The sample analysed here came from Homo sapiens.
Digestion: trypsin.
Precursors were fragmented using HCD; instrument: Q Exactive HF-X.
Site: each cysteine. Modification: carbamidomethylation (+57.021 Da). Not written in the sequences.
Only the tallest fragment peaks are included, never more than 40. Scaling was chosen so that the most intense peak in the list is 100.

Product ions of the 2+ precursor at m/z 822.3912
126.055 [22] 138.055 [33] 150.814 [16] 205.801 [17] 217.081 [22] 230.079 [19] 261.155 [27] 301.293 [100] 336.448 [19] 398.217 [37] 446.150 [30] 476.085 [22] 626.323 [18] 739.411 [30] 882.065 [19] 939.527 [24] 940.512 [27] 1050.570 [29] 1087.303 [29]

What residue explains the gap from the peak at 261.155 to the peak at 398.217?
The gap comes to 137.062. The residue that fits is histidine (H), residue mass 137.059.

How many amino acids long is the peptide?
Number of residues: 14.

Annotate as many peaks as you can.
  217.081 b2
  230.079 int. DN
  261.155 y2
  398.217 y3
  446.150 b4
  626.323 y5
  739.411 y6
  939.527 y8

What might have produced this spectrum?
{"TDNDMQSILDLHNK": "confident"}

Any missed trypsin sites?
None present.